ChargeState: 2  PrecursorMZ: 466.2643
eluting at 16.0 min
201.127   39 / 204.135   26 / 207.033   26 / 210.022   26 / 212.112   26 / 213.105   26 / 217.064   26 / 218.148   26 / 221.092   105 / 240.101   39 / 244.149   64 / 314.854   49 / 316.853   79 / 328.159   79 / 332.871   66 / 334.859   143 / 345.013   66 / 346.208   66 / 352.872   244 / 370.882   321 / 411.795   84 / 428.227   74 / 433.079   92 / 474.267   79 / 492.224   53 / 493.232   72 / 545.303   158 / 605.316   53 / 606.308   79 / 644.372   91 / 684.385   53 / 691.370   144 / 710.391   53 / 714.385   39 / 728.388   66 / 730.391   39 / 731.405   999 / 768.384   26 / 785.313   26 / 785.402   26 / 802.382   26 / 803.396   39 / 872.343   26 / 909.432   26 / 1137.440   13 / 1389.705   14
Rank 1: TVSVAQQAK (99%)
Modifications: none | Formula: C39H70N12O14 | Calculated mass: 930.5134 Da | Precursor mass error: +0.6 ppm | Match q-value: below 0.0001 | Order not shown by the fragments: T1-V2, A8-K9
Fragment assignments:
- y_2, 218.148
- int(AQQ), 328.159
- y_3, 346.208
- y_4, 474.267
- y_5, 545.303
- y_6, 644.372
- b_7, 714.385
- y_7, 731.405
- b_8-NH3, 768.384

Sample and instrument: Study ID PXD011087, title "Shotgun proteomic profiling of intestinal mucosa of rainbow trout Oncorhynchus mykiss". Biological source: Oncorhynchus mykiss. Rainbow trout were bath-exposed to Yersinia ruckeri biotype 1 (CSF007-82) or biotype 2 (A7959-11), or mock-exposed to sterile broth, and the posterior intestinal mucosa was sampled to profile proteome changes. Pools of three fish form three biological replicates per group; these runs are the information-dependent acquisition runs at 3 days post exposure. Conditions of this sample: material: posterior intestinal mucosa; treatment: Yersinia ruckeri biotype 2 (A7959-11) bath exposure; time: 3 days post exposure; extract: FASP tryptic digest. Digest: trypsin. Recorded on TripleTOF 5600.